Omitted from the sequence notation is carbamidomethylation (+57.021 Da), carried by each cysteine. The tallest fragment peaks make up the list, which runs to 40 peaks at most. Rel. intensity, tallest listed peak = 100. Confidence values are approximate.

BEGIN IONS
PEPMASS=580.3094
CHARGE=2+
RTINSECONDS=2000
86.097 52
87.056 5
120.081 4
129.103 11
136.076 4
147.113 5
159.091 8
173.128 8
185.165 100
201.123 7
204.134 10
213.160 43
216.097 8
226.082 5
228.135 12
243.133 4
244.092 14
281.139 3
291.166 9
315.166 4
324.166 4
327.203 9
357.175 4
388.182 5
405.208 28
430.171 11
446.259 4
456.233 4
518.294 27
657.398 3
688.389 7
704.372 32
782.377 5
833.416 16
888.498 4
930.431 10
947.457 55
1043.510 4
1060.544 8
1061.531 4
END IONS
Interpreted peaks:
ion	m/z
y1 +K	147.113
y2 +G	204.134
y3 +S	291.166
y4 +N	405.208
y5 +I	518.294
y6 +W	704.372
y7 +E	833.416
y8 +N	947.457
y9 +L	1060.544
b2 +VL	213.160
b3 +N	327.203
y1-H2O	129.103
y4-NH3	388.182
y8-NH3	930.431
y9-NH3	1043.510
a2	185.165
internal NE-CO	216.097
internal NE-H2O	226.082
internal LN	228.135
internal NE	244.092
internal INS	315.166
internal LNE	357.175
internal NEW	430.171
L/I immonium	86.097
N immonium	87.056
W immonium	159.091
Best match: VLNEWINSGK
Probability: 0.99
Mods: none | Monoisotopic mass: 1158.6033 Da | Precursor error: +0.8 ppm | Backbone bonds with an ion: 9 of 9 | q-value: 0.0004 | Measured neutral mass: 1158.604 Da | Order not fixed by the main ion series: none
Probable co-eluting peptide: VSHVSTGGGASLELLEGK (3+), giving b3 324.166, y4 446.259, y6 688.389, b9 782.377, y8 888.498

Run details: This one is from Psylliodes chrysocephalus. Conditions of this sample: material: whole body, adult females (pool of 4). Proteolysis: trypsin. Fragment spectra were generated by HCD and measured on Q Exactive.